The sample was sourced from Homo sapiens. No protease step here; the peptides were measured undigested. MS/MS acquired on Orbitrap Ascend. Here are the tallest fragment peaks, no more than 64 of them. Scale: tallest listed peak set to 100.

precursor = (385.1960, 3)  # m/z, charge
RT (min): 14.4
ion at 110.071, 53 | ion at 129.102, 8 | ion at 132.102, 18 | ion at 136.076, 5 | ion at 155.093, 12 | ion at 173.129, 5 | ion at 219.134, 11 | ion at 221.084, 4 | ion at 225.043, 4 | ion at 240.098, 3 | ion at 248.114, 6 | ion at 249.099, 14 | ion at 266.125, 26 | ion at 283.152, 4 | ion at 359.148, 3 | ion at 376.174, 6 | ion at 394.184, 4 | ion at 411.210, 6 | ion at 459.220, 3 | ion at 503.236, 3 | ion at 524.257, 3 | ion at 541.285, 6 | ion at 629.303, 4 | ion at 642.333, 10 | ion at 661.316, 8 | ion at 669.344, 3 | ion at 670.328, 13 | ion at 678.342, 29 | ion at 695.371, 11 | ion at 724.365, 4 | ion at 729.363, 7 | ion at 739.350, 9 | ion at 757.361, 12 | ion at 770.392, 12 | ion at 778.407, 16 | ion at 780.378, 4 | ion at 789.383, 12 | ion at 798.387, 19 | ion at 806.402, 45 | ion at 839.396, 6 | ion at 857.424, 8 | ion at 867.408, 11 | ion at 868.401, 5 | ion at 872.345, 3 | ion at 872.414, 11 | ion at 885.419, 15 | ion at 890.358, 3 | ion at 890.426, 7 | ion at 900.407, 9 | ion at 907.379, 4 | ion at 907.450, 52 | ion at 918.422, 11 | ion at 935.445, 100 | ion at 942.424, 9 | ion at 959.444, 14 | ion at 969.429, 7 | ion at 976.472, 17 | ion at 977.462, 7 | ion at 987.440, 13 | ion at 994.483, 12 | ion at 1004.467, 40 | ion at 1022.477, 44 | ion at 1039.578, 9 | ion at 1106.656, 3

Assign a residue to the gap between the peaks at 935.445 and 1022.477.
Spacing 87.032 -> serine (S), residue mass 87.032.

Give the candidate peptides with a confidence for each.
HQQQRQESL
Match probability: 0.99

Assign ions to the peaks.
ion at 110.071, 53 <H immonium> | ion at 129.102, 8 <?> | ion at 132.102, 18 <y1> | ion at 136.076, 5 <?> | ion at 155.093, 12 <?> | ion at 173.129, 5 <?> | ion at 219.134, 11 <y2> | ion at 221.084, 4 <?> | ion at 225.043, 4 <?> | ion at 240.098, 3 <?> | ion at 248.114, 6 <b2-H2O> | ion at 249.099, 14 <b2-NH3> | ion at 266.125, 26 <b2> | ion at 283.152, 4 <?> | ion at 359.148, 3 <?> | ion at 376.174, 6 <b3-H2O> | ion at 394.184, 4 <b3> | ion at 411.210, 6 <?> | ion at 459.220, 3 <b7-H2O^2> | ion at 503.236, 3 <?> | ion at 524.257, 3 <?> | ion at 541.285, 6 <int QQQR> | ion at 629.303, 4 <?> | ion at 642.333, 10 <?> | ion at 661.316, 8 <b5-NH3> | ion at 669.344, 3 <?> | ion at 670.328, 13 <?> | ion at 678.342, 29 <b5> | ion at 695.371, 11 <?> | ion at 724.365, 4 <?> | ion at 729.363, 7 <?> | ion at 739.350, 9 <?> | ion at 757.361, 12 <?> | ion at 770.392, 12 <?> | ion at 778.407, 16 <a6> | ion at 780.378, 4 <?> | ion at 789.383, 12 <b6-NH3> | ion at 798.387, 19 <?> | ion at 806.402, 45 <b6> | ion at 839.396, 6 <?> | ion at 857.424, 8 <?> | ion at 867.408, 11 <?> | ion at 868.401, 5 <?> | ion at 872.345, 3 <?> | ion at 872.414, 11 <?> | ion at 885.419, 15 <?> | ion at 890.358, 3 <?> | ion at 890.426, 7 <?> | ion at 900.407, 9 <?> | ion at 907.379, 4 <?> | ion at 907.450, 52 <a7> | ion at 918.422, 11 <b7-NH3> | ion at 935.445, 100 <b7> | ion at 942.424, 9 <?> | ion at 959.444, 14 <?> | ion at 969.429, 7 <?> | ion at 976.472, 17 <?> | ion at 977.462, 7 <?> | ion at 987.440, 13 <?> | ion at 994.483, 12 <a8> | ion at 1004.467, 40 <b8-H2O> | ion at 1022.477, 44 <b8> | ion at 1039.578, 9 <?> | ion at 1106.656, 3 <?>

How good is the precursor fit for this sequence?
By calculation the m/z is 385.1951, which means an error of +2.2 ppm.